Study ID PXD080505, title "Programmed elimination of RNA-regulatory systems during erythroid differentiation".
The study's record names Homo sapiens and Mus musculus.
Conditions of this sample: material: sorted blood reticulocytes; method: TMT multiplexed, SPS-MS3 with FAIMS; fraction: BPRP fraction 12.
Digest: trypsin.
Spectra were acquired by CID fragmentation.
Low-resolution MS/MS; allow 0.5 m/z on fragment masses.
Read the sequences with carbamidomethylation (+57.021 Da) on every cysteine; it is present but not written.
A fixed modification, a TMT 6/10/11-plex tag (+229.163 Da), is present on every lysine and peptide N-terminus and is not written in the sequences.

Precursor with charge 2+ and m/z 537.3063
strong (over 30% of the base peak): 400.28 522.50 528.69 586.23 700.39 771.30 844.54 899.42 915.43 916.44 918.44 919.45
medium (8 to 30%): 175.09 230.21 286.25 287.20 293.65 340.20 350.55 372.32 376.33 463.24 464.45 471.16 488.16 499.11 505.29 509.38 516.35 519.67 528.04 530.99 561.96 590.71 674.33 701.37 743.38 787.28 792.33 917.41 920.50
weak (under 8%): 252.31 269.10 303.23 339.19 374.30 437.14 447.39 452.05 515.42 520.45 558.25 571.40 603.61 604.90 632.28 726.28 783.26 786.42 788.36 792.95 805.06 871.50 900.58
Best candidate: GLWNAQR 99%
Chemical formula: C45[13C]4H77N14[15N]O12
Calculated monoisotopic mass: 1072.5981 Da
Mass error: -0.0 ppm
Intensity explained: 48%
Bond coverage: 6 of 6
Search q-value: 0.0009
Explained peaks: y1 175.09, y2 303.23, y3 374.30, y4 488.16, y5 674.33, y6 787.28, b1 287.20, b2 400.28, b3 586.23, b4 700.39, b5 771.30, b6 899.42, y4-NH3 471.16, a2 372.32, a3 558.25, a5 743.38, a6 871.50, p-H2O++ 528.69, b4 13C 701.37, y6 13C 788.36, b6 13C 900.58